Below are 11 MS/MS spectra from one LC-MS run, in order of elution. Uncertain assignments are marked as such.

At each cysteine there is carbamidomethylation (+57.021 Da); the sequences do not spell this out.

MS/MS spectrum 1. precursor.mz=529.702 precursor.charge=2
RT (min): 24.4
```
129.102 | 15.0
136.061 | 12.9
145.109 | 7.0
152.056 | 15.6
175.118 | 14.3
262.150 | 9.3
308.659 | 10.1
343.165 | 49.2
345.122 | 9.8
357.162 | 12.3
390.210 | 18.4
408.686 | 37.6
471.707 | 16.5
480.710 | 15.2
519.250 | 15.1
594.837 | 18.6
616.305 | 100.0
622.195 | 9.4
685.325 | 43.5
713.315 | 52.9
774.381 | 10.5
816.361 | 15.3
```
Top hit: SGMS(+79.97)PEQSR
Conf.: 99%
Modifications: phosphorylation on S4; Matched intensity: 66%
Peaks accounted for: 175.118: y1, 262.150: y2, 308.659: y5 2+, 343.165: y6-H3PO4 2+, 345.122: b4-H3PO4, 390.210: y3, 408.686: y7-H3PO4 2+, 480.710: prec-H3PO4 2+, 519.250: y4, 616.305: y5, 685.325: y6-H3PO4, 816.361: y7-H3PO4

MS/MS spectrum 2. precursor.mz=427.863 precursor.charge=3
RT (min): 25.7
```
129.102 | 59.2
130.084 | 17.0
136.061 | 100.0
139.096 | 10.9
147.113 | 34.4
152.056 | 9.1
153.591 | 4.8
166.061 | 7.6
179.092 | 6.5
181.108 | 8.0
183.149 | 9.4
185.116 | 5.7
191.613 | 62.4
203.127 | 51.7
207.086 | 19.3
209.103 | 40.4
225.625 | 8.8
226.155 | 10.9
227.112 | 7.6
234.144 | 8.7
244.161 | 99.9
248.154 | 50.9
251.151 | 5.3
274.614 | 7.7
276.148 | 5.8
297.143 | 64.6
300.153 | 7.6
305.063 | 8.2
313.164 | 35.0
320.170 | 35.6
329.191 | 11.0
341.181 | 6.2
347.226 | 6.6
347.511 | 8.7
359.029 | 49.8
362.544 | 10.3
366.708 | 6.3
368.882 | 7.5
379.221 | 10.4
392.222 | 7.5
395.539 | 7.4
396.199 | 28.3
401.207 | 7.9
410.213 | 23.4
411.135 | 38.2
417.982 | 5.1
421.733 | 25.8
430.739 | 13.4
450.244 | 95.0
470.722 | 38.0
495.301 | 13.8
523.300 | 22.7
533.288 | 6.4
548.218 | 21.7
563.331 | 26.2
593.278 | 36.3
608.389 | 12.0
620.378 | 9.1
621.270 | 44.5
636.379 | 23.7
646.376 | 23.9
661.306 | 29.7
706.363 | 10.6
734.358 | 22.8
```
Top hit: SRS(+79.97)PIIHS(+79.97)PK
Conf.: 90%
Lower-ranked matches: S(+79.97)RSPIIHS(+79.97)PK (5%)
Modifications: phosphorylation on S3 and phosphorylation on S8; Matched intensity: 47%
Peaks accounted for under the best match: 129.102: y1-H2O, 130.084: y1-NH3, 147.113: y1, 225.625: y4-H3PO4 2+, 226.155: y2-H2O, 227.112: b2-NH3, 244.161: y2, 274.614: y4 2+, 313.164: b3-H3PO4, 410.213: b4-H3PO4, 411.135: b3, 450.244: y4-H3PO4, 470.722: b8-H3PO4 2+, 523.300: b5-H3PO4, 548.218: y4, 563.331: y5-H3PO4, 593.278: a5, 621.270: b5, 636.379: b6-H3PO4, 661.306: y5, 706.363: a6, 734.358: b6

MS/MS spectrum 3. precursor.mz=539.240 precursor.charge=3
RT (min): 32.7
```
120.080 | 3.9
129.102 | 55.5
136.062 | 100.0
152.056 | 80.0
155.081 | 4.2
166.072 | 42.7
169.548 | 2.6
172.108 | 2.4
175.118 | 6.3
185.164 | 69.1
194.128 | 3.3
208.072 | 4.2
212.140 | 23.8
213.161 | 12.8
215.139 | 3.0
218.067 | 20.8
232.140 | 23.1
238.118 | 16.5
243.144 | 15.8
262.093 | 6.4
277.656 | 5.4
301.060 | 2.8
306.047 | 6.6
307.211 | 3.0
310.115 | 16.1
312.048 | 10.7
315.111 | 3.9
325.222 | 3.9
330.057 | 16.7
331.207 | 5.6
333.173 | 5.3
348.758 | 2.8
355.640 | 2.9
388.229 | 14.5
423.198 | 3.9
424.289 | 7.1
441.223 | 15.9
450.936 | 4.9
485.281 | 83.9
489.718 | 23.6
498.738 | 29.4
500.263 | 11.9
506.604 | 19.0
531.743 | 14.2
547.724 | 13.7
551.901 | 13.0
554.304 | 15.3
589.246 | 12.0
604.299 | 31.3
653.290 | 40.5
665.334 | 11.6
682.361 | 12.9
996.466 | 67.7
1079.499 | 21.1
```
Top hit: VLKT(+79.97)PGCQS(+79.97)PGVGR
Conf.: 99%
Modifications: phosphorylation on T4 and phosphorylation on S9; Matched intensity: 44%; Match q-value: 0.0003
Peaks accounted for: 155.081: int PG, 175.118: y1, 185.164: a2, 213.161: b2, 232.140: y2, 243.144: y5 2+, 277.656: y6-H3PO4 2+, 310.115: int KT(+79.97), 315.111: int PGC, 331.207: y3, 388.229: y4, 423.198: int LKT(+79.97), 424.289: b4-H3PO4, 485.281: y5, 498.738: y10-H3PO4 2+, 547.724: y10 2+, 554.304: y6-H3PO4, 589.246: y11-H3PO4 2+, 653.290: y12-H3PO4 2+, 682.361: y7-H3PO4, 996.466: y10-H3PO4

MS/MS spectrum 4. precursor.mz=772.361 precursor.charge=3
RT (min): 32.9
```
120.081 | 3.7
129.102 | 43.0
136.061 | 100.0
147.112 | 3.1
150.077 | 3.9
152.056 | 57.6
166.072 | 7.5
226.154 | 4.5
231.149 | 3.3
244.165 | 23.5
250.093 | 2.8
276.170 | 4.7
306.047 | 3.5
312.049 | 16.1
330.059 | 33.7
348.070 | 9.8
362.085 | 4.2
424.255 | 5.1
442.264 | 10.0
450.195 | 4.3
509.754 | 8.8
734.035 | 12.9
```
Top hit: KFSGFSAKPNNSGEAPSS(+79.97)PTPK
Conf.: 40%
Lower-ranked matches: KFSGFSAKPNNSGEAPS(+79.97)SPTPK (10%)
Peaks accounted for under the best match: 120.081: F immonium, 129.102: y1-H2O, 147.112: y1, 226.154: y2-H2O, 244.165: y2, 276.170: b2, 424.255: y4-H2O, 442.264: y4

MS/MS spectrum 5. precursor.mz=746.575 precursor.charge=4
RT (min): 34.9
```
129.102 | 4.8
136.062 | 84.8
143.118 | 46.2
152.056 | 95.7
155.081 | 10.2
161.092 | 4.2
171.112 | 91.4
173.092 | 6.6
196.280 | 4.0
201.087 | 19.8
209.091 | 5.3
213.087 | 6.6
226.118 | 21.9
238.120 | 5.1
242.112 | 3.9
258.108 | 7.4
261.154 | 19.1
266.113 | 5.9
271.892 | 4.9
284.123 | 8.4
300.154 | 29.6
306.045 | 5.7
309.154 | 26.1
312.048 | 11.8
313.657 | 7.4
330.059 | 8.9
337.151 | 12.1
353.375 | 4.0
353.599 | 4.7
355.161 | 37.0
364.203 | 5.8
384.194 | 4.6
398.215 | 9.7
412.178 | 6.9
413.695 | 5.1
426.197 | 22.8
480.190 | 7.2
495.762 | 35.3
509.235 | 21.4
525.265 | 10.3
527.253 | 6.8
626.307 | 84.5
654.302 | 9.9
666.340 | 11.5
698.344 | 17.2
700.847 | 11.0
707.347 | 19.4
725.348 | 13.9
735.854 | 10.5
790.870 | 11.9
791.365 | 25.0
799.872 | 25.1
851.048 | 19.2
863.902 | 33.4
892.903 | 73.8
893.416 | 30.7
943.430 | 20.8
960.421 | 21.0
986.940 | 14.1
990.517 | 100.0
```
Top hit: VAEPGAEATSSTGEES(+79.97)GSEHPPAVPMHNK
Conf.: 70%
Lower-ranked matches: VAEPGAEATSSTGEESGS(+79.97)EHPPAVPMHNK (25%)
Peaks accounted for under the best match: 129.102: y1-H2O, 143.118: a2, 155.081: int PG, 171.112: b2, 173.092: int AT, 201.087: int AE, 226.118: int PGA, 258.108: int GAE, 261.154: y2, 266.113: int EPG-H2O, 284.123: int EPG, 300.154: b3, 313.657: y5 2+, 355.161: int AEPG, 398.215: y3, 426.197: int PGAEA, 495.762: y9 2+, 525.265: b6, 626.307: y5, 654.302: b7, 725.348: b8, 799.872: y15-H3PO4 2+, 892.903: y17-H3PO4 2+, 943.430: y18-H3PO4 2+, 986.940: y19-H3PO4 2+, 990.517: y9

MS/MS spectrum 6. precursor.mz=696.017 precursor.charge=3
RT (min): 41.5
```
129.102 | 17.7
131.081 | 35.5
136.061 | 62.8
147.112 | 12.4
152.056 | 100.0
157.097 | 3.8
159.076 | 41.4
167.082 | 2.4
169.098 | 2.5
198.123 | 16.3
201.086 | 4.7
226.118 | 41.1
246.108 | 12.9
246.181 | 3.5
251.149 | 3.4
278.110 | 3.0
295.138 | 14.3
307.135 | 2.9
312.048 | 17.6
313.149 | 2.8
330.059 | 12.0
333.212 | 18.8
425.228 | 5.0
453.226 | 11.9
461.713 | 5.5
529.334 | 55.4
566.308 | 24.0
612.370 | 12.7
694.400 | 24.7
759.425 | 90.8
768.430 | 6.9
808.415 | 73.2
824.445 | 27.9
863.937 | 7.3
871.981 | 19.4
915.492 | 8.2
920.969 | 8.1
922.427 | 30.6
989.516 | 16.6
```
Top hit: SASPQPAFHLKPDT(+79.97)PVSVK
Conf.: 99%
Modifications: phosphorylation on T14; Matched intensity: 72%; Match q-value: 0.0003
Peaks accounted for: 129.102: y1-H2O, 131.081: a2, 147.112: y1, 159.076: b2, 169.098: int PA, 198.123: int PQ-CO, 226.118: int PQ, 246.108: b3, 246.181: y2, 251.149: int HL, 295.138: int SPQ-H2O, 313.149: int SPQ, 333.212: y3, 453.226: int PAFH, 461.713: y8 2+, 529.334: y5, 566.308: int PAFHL, 612.370: y6-H3PO4, 694.400: int PAFHLK, 759.425: y14-H3PO4 2+, 808.415: y14 2+, 824.445: y8-H3PO4, 863.937: y15-NH3 2+, 871.981: y16-H3PO4 2+, 915.492: y17-H3PO4 2+, 920.969: y16 2+, 922.427: y8

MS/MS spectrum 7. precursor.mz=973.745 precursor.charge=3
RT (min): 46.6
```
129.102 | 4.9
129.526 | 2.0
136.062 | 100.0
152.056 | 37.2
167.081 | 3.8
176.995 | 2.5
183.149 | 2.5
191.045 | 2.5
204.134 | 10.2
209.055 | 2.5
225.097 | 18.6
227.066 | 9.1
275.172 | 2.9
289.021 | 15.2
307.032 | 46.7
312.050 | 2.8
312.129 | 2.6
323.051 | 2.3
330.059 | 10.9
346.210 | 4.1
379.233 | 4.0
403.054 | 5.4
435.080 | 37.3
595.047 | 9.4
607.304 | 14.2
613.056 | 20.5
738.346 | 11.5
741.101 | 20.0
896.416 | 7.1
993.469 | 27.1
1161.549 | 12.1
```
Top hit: SHSTGGLQDTGNQS(+79.97)PLVS(+79.97)PSAMSSSAAGK
Conf.: 65%
Lower-ranked matches: SHST(+79.97)GGLQDTGNQSPLVS(+79.97)PSAMSSSAAGK (15%); SHSTGGLQDT(+79.97)GNQSPLVS(+79.97)PSAMSSSAAGK (5%)
Peaks accounted for under the best match: 129.102: y1-H2O, 204.134: y2, 225.097: b2, 275.172: y3, 312.129: b3, 346.210: y4, 607.304: y7, 738.346: y8, 896.416: y10, 993.469: y11, 1161.549: y13-H3PO4

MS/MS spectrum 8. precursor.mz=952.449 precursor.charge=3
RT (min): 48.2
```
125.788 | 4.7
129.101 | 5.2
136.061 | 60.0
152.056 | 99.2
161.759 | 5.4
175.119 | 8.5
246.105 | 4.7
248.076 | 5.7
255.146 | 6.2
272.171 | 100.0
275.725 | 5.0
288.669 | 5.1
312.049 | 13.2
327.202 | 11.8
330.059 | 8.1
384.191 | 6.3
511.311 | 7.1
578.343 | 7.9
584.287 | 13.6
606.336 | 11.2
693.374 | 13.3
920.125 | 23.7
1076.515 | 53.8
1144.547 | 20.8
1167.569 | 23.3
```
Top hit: VINAAHSFYNGTTTLPISDEDRT(+79.97)PR
Conf.: 80%
Lower-ranked matches: VINAAHSFYNGTTTLPIS(+79.97)DEDRTPR (10%)
Peaks accounted for under the best match: 175.119: y1, 255.146: y2-NH3, 272.171: y2, 327.202: b3, 511.311: y4-H3PO4, 578.343: a6, 584.287: y10-H3PO4 2+, 606.336: b6, 693.374: b7, 1076.515: y19-H3PO4 2+, 1167.569: y10-H3PO4

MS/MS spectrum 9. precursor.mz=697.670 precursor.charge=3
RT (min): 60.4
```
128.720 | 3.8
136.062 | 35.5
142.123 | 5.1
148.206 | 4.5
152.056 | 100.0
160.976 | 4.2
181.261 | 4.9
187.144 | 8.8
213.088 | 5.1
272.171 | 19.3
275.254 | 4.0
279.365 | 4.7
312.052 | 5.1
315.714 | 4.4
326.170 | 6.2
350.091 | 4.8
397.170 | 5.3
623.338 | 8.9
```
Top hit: (+42.01)-MEPSPAAGGLETTRLVS(+79.97)PR
Conf.: 35%
Lower-ranked matches: (+42.01)-MEPS(+79.97)PAAGGLETTRLVSPR (15%)
Peaks accounted for under the best match: 272.171: y2, 326.170: y5 2+

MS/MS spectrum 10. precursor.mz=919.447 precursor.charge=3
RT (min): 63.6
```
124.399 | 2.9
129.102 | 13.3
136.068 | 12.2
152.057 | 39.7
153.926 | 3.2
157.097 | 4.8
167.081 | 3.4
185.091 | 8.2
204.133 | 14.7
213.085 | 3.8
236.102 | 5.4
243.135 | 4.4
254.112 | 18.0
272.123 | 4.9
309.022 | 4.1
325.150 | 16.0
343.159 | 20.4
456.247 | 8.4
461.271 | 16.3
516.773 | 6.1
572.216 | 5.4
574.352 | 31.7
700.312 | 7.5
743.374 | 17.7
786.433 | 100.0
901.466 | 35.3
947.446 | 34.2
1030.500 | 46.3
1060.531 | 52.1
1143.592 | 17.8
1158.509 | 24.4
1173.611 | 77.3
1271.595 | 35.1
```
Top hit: KYDLES(+79.97)ASAILPSSAIEDPDLGSLGK
Conf.: 50%
Lower-ranked matches: KYDLESAS(+79.97)AILPSSAIEDPDLGSLGK (35%)
Peaks accounted for under the best match: 129.102: y1-H2O, 157.097: int PS-CO, 167.081: int PS-H2O, 185.091: int PS, 204.133: y2, 213.085: int DP, 243.135: int LE, 254.112: int PSS-H2O, 272.123: int PSS, 343.159: int PSSA, 456.247: int PSSAI, 461.271: y5, 574.352: y6, 743.374: y15 2+, 786.433: y8, 901.466: y9, 947.446: b9-H3PO4, 1030.500: y10, 1060.531: b10-H3PO4, 1143.592: y11, 1158.509: b10, 1173.611: b11-H3PO4, 1271.595: b11

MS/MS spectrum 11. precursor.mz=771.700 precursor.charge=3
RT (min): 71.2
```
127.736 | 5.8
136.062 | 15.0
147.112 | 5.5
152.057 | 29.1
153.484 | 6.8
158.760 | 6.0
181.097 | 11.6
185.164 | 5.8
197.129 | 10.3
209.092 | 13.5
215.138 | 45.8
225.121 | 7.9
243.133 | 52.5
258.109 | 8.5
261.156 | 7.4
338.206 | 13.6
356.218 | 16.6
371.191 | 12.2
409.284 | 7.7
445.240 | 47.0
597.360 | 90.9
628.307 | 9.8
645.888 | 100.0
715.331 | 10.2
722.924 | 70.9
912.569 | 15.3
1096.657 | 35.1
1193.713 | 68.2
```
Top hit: ELLVSALQELESSTSNS(+79.97)PSNK
Conf.: 80%
Lower-ranked matches: ELLVSALQELESSTS(+79.97)NSPSNK (5%)
Peaks accounted for under the best match: 147.112: y1, 215.138: a2, 225.121: b2-H2O, 243.133: b2, 261.156: y2, 338.206: b3-H2O, 356.218: b3, 371.191: int LQE, 445.240: y4, 628.307: y6-H3PO4, 715.331: y7-H3PO4

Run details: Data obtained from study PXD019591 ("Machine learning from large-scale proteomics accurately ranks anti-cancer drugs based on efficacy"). The sample derives from Homo sapiens. The sample: material: cancer cell line. Proteins were subjected to digestion with trypsin. MS/MS acquired on Q Exactive Plus.